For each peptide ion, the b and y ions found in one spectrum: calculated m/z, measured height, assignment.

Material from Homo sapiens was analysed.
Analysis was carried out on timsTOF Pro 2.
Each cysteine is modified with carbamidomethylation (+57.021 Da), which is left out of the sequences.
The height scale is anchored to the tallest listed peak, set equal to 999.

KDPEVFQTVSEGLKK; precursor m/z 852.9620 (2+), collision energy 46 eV
275.208 741 y2
445.313 381 y4
470.225 659 b4
569.293 783 b5
574.356 494 y5
661.388 999 y6
844.420 876 b7
861.504 93 y8
989.563 402 y9
1136.631 484 y10
1235.699 639 y11
1260.611 113 b11
1317.632 598 b12
1364.742 608 y12
1430.716 433 b13
1461.795 536 y13
1576.822 711 y14

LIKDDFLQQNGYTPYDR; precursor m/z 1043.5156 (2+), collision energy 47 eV
550.262 279 y4
585.324 732 b5
651.310 999 y5
973.535 116 b8
1101.594 662 b9
1241.555 430 y10
1272.658 372 b11
1435.722 511 b12
1536.769 616 b13

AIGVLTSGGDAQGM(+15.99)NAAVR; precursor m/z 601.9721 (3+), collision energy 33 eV
274.187 618 y2
341.218 799 b4
345.224 445 y3
416.262 381 y4
530.305 527 y5
625.283 608 y13^2+
675.807 699 y14^2+
677.340 772 y6
732.349 472 y15^2+
734.361 590 y7
756.425 390 b9
862.420 599 y8
871.452 999 b10
933.457 354 y9
942.489 436 b11
1048.484 572 y10
1105.505 200 y11
1127.569 281 b13
1162.527 926 y12
1249.559 554 y13

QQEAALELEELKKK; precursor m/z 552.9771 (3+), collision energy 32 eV
444.282 758 y7^2+
457.204 482 b4
508.803 892 y8^2+
528.241 455 b5
565.345 910 y9^2+
600.864 696 y10^2+
636.382 740 y11^2+
641.325 473 b6
645.429 535 y5
700.903 999 y12^2+
755.909 633 b13^2+
770.368 553 b7
774.472 473 y6
887.556 419 y7
1016.599 598 y8
1129.683 598 y9

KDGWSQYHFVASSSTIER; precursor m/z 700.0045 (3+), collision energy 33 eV
501.725 246 b8^2+
518.293 622 y4
575.259 524 b9^2+
692.357 377 y6
779.389 688 y7
850.427 319 y8
865.384 336 b7
949.495 467 y9
985.456 999 y17^2+